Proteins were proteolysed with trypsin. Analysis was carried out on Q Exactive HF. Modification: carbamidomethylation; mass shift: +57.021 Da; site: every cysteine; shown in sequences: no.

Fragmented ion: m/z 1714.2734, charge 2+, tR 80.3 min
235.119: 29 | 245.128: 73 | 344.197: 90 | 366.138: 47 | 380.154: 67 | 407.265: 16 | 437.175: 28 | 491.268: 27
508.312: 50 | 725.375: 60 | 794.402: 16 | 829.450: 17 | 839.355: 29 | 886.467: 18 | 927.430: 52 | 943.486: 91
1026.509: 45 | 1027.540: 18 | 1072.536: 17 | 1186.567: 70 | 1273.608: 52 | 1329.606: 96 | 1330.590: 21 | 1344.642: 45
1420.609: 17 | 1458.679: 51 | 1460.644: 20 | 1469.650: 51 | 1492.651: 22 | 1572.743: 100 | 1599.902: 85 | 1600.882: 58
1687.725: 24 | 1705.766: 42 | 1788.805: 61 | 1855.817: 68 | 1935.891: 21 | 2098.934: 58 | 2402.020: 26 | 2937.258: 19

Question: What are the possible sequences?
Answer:
#1 PFVFPHSDVSTDYFTDNNASGGEGGSSFTFIK: 0.98

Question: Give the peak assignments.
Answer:
m/z 407.27: y3+
m/z 508.31: y4+
m/z 829.45: y7+
m/z 886.47: y8+
m/z 943.49: y9+
m/z 1072.54: y10+
m/z 1186.57: y12+
m/z 1273.61: y13+
m/z 1344.64: y14+
m/z 1458.68: y15+
m/z 1572.74: y16+
m/z 1687.73: y17+
m/z 1788.81: y18+
m/z 1935.89: y19+
m/z 2098.93: y20+
m/z 2402.02: y23+
m/z 1420.61: y27++
m/z 2937.26: y28+
m/z 245.13: b2+
m/z 344.20: b3+
m/z 491.27: b4+
m/z 725.38: b6+
m/z 927.43: b8+
m/z 1026.51: b9+
m/z 1329.61: b12+
m/z 1492.65: b13+
m/z 1855.82: b16+
m/z 1460.64: b28++
m/z 794.40: b7-H2O+
m/z 1705.77: prec-NH3++
m/z 235.12: internal-PH
m/z 437.18: internal-PHSD